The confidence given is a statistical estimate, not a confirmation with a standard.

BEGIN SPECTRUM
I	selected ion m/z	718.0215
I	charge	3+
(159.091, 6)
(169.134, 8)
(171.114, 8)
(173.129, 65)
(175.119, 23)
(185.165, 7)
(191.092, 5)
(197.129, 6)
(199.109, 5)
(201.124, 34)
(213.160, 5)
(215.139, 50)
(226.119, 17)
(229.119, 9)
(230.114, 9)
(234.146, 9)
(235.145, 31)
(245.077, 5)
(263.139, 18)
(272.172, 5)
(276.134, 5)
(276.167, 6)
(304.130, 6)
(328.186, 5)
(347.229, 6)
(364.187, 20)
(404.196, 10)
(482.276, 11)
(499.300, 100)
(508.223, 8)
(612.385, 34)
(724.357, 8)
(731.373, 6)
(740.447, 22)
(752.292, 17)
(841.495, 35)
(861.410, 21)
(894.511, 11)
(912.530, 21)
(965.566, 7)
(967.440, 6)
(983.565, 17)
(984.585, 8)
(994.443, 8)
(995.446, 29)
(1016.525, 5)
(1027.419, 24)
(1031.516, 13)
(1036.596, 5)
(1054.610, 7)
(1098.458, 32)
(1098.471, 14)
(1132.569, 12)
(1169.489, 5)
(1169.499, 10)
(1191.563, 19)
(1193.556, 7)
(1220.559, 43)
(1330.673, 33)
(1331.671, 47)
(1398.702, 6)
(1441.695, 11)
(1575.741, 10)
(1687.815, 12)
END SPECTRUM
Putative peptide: VGM[+15.9949]GFEDFQAAAATQIPVQR
Probability correct: 99%
Mods: oxidation on M3
Elemental formula: C94H146N26O30S
Precursor mass error: +0.4 ppm
Bonds covered: 12 of 19
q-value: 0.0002
Species: Streptomyces rimosus
Precursor neutral mass: 2151.043 Da
Marked peaks: 175.12: y1, 276.13: a3, 304.13: b3, 482.28: y4-NH3, 499.30: y4, 508.22: b5, 612.39: y5, 740.45: y6, 752.29: b7, 841.50: y7, 894.51: y8-H2O, 912.53: y8, 965.57: y9-H2O, 983.57: y9, 1027.42: b9, 1036.60: y10-H2O, 1054.61: y10, 1098.46: b10, 1169.49: b11

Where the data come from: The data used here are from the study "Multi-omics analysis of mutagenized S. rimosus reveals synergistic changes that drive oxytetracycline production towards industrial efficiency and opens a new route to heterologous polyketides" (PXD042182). The sample originates from Streptomyces rimosus subsp. rimosus. Digestion: trypsin. Acquisition instrument: Q Exactive HF. Charge deconvolution was applied to those fragments whose charge was readable.